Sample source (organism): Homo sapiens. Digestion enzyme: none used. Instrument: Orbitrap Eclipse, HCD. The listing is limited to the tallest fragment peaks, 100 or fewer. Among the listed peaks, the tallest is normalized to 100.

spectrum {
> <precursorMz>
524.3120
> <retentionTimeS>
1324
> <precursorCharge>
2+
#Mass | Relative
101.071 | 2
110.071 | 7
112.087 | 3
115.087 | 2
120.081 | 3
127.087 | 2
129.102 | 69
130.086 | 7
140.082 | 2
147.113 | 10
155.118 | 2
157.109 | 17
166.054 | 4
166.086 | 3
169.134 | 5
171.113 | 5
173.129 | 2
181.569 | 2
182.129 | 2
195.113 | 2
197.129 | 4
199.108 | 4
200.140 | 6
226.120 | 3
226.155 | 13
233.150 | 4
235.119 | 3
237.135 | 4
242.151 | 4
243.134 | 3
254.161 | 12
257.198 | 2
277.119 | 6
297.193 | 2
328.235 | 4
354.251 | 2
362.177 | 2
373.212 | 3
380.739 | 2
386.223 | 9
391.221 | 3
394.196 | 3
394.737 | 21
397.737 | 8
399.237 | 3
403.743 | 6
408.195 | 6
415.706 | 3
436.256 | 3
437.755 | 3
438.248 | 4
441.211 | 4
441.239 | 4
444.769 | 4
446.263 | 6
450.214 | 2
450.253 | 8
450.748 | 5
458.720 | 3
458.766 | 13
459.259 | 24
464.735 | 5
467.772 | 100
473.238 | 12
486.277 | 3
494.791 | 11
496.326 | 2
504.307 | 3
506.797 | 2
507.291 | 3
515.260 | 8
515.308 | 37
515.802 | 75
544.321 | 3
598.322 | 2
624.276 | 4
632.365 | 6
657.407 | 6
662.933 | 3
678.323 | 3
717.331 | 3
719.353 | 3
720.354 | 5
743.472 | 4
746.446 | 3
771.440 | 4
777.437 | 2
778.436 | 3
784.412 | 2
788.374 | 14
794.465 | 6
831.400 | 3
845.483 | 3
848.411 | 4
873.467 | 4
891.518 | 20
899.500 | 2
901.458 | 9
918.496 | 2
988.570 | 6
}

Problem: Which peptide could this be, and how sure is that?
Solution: RPHLQRQL
Reliability: 99%

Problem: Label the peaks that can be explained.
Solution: 101.071 (imm. Q), 110.071 (imm. H), 112.087 (imm. R-NH3), 237.135 (b2-NH3), 242.151 (y2-H2O), 243.134 (y2-NH3), 254.161 (b2), 373.212 (b3-H2O), 386.223 (b6-NH3²⁺), 391.221 (b3), 394.737 (b6²⁺), 397.737 (y6²⁺), 399.237 (y3-NH3), 437.755 (y7-NH3²⁺), 446.263 (y7²⁺), 450.253 (b7-NH3²⁺), 458.766 (b7²⁺), 504.307 (b4), 515.308 (prec-H2O²⁺), 515.802 (prec-NH3²⁺), 544.321 (y4), 632.365 (b5), 657.407 (y5), 771.440 (b6-NH3), 777.437 (y6-NH3), 794.465 (y6), 891.518 (y7), 899.500 (b7-NH3)